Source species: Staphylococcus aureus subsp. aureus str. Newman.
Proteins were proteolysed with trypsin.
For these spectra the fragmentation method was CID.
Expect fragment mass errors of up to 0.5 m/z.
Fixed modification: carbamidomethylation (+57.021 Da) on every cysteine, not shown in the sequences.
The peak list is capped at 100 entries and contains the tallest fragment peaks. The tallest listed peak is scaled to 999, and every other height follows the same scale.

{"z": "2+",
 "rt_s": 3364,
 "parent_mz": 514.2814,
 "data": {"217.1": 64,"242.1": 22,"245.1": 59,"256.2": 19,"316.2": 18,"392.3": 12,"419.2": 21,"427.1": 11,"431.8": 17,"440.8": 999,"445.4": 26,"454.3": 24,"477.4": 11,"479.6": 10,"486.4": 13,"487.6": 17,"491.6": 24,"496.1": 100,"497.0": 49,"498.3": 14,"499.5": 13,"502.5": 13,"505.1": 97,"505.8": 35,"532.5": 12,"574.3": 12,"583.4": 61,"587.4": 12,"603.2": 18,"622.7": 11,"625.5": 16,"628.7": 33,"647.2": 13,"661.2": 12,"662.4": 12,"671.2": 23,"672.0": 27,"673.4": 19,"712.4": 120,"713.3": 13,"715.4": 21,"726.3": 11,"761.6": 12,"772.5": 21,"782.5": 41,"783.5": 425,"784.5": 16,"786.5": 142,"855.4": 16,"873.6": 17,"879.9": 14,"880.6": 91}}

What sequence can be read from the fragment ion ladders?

A neutral mass of 1026.548 Da follows from the precursor at m/z 514.2814 with charge 2+.

Reading the y ions from the C-terminus, with water plus a proton (19.018) as the start:
y? 454.3: +435.3 = residues not identified by this step
y? 583.4: +129.1 = E
y? 712.4: +129.0 = E
y? 783.5: +71.1 = A
y? 880.6: +97.1 = P
Difference between MH+ and the last y ion: 147.0 = F

Reading the b ions from the N-terminus, with a proton (1.007) as the start:
b2 245.1: +244.1 = a gap (could be D + E, or F + P, or L/I + M, or M(+15.99) + P, in either order)
b4 445.4: +200.3 = a gap (could be A + E, or L/I + S, or T + V, in either order)
b? 772.5: +327.1 = residues not identified by this step
Subtract the last b ion from the whole peptide (MH+, less water): 237.0 = residues not identified by this step

Between the cleavages of b 772.5 and y 454.3, by the precursor mass: 198.2 = a gap (could be P + T, or V + V, in either order)

The steps fix FPAEE[gap 198.2][gap 237.0], where a mass stands for residues that they leave open.

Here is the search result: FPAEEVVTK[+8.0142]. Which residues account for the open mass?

198.2: VV, 198.137 by calculation
237.0: TK[+8.0142], 237.157 by calculation
Total: 1026.548 Da calculated, 1026.548 Da from the precursor.

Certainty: high, 99%
Annotated peaks: y4 = 454.3 | y5 = 583.4 | y6 = 712.4 | y7 = 783.5 | y8 = 880.6 | y8²⁺ = 440.8 | b2 = 245.1 | b4 = 445.4 | b7 = 772.5 | a2 = 217.1 | precursor-H2O²⁺ = 505.1 | y6 isotope = 713.3 | y7 isotope = 784.5